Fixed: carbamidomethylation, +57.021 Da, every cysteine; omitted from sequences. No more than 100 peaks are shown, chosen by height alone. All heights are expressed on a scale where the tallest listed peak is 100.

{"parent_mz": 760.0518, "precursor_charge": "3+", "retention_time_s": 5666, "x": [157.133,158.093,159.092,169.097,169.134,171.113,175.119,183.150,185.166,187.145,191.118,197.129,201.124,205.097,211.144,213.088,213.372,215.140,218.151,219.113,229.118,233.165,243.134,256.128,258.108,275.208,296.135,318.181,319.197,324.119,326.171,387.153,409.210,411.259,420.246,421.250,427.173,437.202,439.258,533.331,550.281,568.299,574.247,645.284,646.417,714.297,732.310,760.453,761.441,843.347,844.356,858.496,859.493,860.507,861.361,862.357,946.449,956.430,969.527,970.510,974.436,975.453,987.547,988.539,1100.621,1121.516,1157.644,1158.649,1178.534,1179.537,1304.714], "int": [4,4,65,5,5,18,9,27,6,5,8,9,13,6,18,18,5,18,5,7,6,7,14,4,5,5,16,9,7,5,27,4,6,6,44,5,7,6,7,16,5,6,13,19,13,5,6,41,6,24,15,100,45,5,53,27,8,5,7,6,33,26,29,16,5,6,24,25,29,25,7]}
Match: TGHMFASEIFGIEPDLITTAK
Certainty: near certain, 99%
Lower-ranked matches: n/a
Modified residues: none | Chemical formula: C103H160N24O32S | Bonds covered: 16 of 20 | Protein match: 4-aminobutyrate aminotransferase (gabT, A0A4Y4B4Y3) | Precursor neutral mass: 2277.134 Da
Fragment annotation: 171.113 int GI, 187.145 int IT-CO, 191.118 int FA-CO, 197.129 int IT-H2O, 201.124 y2-NH3, 205.097 int FG, 213.088 int PD, 215.140 int IT, 218.151 y2, 219.113 int FA, 229.118 int DL, 243.134 int EI, 296.135 b3, 318.181 int IFG, 319.197 y3, 326.171 int PDL, 420.246 y4, 421.250 y4 M+1, 427.173 b4, 439.258 int PDLI, 533.331 y5, 574.247 b5, 645.284 b6, 646.417 y6, 714.297 b7-H2O, 732.310 b7, 843.347 b8-H2O, 844.356 b8-H2O M+1, 858.496 y8, 859.493 y8 M+1, 861.361 b8, 862.357 b8 M+1, 946.449 a9, 956.430 b9-H2O, 969.527 y9-H2O, 970.510 y9-NH3, 974.436 b9, 987.547 y9, 1100.621 y10, 1121.516 b10, 1157.644 y11, 1158.649 y11 M+1, 1178.534 b11, 1179.537 b11 M+1, 1304.714 y12

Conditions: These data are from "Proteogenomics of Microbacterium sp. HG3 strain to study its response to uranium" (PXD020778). The origin of the sample is Microbacterium sp. Sample conditions: strain: HG3. Protease: trypsin. Recorded on Q Exactive HF.